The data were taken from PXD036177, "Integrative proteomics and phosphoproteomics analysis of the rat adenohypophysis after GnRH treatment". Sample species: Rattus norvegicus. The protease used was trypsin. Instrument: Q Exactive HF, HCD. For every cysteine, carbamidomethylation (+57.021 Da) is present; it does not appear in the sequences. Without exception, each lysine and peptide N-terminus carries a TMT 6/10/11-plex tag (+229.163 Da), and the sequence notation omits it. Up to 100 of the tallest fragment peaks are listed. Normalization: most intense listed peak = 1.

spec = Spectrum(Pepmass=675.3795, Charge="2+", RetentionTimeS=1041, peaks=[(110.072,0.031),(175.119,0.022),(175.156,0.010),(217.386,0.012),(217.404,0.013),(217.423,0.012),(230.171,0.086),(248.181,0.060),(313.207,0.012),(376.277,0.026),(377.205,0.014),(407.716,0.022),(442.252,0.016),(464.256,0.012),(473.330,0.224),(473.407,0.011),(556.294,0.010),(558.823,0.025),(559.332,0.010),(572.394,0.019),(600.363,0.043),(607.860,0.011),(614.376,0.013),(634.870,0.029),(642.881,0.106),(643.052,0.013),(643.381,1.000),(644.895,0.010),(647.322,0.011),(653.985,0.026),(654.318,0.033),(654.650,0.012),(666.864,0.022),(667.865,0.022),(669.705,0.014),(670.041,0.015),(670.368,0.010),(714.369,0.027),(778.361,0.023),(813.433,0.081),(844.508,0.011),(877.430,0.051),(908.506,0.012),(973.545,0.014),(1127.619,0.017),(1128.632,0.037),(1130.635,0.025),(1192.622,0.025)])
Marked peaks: y1 +K 376.277 | y2 +P 473.330 | y3 +V 572.394 | y6 +NSA 844.508 | y7 +E 973.545 | b1 +M[+15.9949] 377.205 | b5 778.361 | b6 +V 877.430 | b2-CH4SO 442.252 | b3-CH4SO 556.294 | b6-CH4SO 813.433 | prec-CH4SO^2+ 643.381 | prec-NH3^2+ 666.864 | whole tag 230.171
Hits:
- M[+15.9949]ENSAVPK (confident)
Modified residues: oxidation on M1; Formula: C52[13C]8H102N12[15N]2O18S; Theoretical neutral mass: 1348.7426 Da; Mass error: +1.3 ppm; Intensity explained: 68%; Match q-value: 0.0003; Taxon: Rattus norvegicus